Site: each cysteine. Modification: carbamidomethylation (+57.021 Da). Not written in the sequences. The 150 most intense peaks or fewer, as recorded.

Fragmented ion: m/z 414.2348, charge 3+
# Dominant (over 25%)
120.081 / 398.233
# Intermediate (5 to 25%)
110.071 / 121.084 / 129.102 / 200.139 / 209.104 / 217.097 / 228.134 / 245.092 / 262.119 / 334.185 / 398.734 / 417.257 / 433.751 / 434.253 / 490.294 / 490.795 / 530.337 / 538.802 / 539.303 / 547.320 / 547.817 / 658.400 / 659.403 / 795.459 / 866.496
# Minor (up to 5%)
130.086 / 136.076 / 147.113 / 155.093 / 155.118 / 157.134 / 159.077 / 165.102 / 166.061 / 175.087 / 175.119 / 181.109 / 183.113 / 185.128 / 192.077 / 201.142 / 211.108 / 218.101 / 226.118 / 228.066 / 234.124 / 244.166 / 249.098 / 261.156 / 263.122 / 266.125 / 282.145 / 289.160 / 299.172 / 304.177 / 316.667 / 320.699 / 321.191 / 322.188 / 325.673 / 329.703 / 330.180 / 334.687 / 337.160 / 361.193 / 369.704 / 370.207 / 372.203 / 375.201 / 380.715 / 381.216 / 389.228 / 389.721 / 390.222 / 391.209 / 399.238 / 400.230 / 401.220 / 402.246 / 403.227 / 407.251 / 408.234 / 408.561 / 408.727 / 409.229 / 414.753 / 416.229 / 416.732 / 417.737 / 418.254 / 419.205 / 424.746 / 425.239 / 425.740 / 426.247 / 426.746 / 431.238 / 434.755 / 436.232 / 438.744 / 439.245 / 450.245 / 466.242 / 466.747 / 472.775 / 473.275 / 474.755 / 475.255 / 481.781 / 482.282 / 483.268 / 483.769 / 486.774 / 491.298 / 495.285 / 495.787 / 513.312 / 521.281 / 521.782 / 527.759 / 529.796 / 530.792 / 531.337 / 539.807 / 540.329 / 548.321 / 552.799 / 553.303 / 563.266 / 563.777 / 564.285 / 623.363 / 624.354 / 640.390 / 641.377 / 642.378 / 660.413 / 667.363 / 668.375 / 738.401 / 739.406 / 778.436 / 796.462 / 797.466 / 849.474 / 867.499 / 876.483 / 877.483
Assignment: FNLAHQIRNK, probability 99%
Modifications: none | Chemical formula: C55H89N19O14 | Calculated monoisotopic mass: 1239.6836 Da | Backbone bonds with an ion: 9 of 9 | Order not shown by the fragments: none
Assignments:
y1: 147.113
y2: 261.156
y3: 417.257
y4: 530.337
y5: 658.400
y5^2: 329.703
y6: 795.459
y6^2: 398.233
y7: 866.496
y7^2: 433.751
y8^2: 490.294
y9^2: 547.320
b2: 262.119
b3: 375.201
y1-H2O: 129.102
y1-NH3: 130.086
y3-NH3: 400.230
y4-NH3: 513.312
y5-NH3: 641.377
y5-NH3^2: 321.191
y6-NH3: 778.436
y6-NH3^2: 389.721
y7-NH3: 849.474
y7-NH3^2: 425.239
y8-NH3^2: 481.781
y9-NH3^2: 538.802
b2-NH3: 245.092
a2: 234.124
parent-H2O^3: 408.234
parent-NH3^3: 408.561
internal-LA-CO: 157.134
internal-AH-CO: 181.109
internal-LA: 185.128
internal-NL-CO: 200.139
internal-AH: 209.104
internal-NL: 228.134
internal-HQ: 266.125
internal-NLA: 299.172
internal-LAH: 322.188
internal-AHQ: 337.160
internal-NLAH: 436.232
internal-LAHQ: 450.245
imm(H): 110.071
imm(F): 120.081
imm(F) 13C: 121.084
internal-NL-CO 13C: 201.142
b2 13C: 263.122
y6-NH3^2 13C: 390.222
y6^2 13C: 398.734
y6^2 13C2: 399.238
y7-NH3^2 13C: 425.740
y7^2 13C: 434.253
y7^2 13C2: 434.755
y8-NH3^2 13C: 482.282
y8^2 13C: 490.795
y8^2 13C2: 491.298
y4 13C: 531.337
y9-NH3^2 13C: 539.303
y9-NH3^2 13C2: 539.807
y9^2 13C: 547.817
y9^2 13C2: 548.321
y5-NH3 13C: 642.378
y5 13C: 659.403
y6 13C: 796.462
y6 13C2: 797.466
y7 13C: 867.499

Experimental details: Experimental condition: run type: standard. Acquired with HCD fragmentation. Sample: chemically synthesised peptides.